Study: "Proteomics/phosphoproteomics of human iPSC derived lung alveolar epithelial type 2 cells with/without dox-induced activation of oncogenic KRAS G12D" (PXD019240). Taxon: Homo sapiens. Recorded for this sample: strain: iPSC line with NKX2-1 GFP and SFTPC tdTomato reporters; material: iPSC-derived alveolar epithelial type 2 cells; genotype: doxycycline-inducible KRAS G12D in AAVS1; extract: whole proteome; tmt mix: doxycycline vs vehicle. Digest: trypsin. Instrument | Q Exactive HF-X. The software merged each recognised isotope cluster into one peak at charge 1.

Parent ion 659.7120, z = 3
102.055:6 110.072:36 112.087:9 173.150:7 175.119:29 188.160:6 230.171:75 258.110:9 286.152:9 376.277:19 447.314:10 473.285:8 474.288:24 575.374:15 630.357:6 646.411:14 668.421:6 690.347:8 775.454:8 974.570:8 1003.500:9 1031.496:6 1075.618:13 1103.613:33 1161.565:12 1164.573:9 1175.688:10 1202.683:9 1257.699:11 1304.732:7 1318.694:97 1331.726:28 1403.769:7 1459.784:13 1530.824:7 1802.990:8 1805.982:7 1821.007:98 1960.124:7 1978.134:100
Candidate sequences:
1. [TMT6plex]-GSGK[TMT6plex]GEEVEAGAAK[TMT6plex] - 0.99
Calculated monoisotopic mass: 1976.1147 Da
Intensity explained: 33%
Bond coverage: 8 of 13
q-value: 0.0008
Protein match: Inositol 1,4,5-trisphosphate-gated calcium channel ITPR3 (ITPR3, Q14573)
Position in protein: 1132-1145
Taxon: Homo sapiens
Stretches of unproven order: G1-E6
Annotation:
immonium E: 102.055
intact tag: 230.171
int. EAG: 258.110
y1+: 376.277
y2+: 447.314
y4+: 575.374
y5+: 646.411
y6+: 775.454
b6+: 974.570
a7+: 1075.618
b7+: 1103.613
b8+: 1202.683
b9+: 1331.726
b11+: 1459.784
b12+: 1530.824